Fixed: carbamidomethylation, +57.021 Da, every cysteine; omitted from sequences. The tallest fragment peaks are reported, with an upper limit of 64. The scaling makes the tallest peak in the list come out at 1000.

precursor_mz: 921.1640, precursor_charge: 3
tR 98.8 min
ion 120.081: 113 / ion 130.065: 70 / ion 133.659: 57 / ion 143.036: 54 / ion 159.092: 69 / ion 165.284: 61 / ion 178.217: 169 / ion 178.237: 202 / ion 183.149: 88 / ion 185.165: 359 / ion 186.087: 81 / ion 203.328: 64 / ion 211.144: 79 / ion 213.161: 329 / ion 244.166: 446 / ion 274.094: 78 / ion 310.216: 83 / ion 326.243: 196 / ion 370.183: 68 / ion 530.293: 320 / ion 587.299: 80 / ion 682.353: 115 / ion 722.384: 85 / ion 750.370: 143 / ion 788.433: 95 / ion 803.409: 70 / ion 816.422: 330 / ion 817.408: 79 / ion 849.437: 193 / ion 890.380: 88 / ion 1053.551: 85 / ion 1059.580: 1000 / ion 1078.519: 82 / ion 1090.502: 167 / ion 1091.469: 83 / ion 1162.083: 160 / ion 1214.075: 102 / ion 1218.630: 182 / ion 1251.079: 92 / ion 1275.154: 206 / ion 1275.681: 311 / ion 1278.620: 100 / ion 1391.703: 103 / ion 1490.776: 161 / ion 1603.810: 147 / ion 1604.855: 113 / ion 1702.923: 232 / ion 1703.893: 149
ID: IVLLDESFHPLN[Ammonia-loss]ELVPLVYVEDPK, probability 35%
Assignments:
  1059.580 y9
  244.166 y2
  185.165 a2
  213.161 b2
  530.293 y9^2
  1702.923 b15
  1275.154 y22^2
  326.243 b3
  849.437 y7
  1218.630 y21^2
  1490.776 b13
  1162.083 y20^2
  1603.810 b14
  750.370 y6
  120.081 immonium F
  183.149 internal-PL-CO
  310.216 internal-LVP
  587.299 y5
  211.144 internal-PL

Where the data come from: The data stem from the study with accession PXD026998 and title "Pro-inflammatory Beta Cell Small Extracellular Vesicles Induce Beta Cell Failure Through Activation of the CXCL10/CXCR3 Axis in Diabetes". The sample is from Mus musculus. Sample details: strain: MIN6; material: small extracellular vesicles from beta cells. The enzyme used for digestion was trypsin. For these measurements the instrument was Orbitrap Fusion Lumos and fragmentation was done by HCD.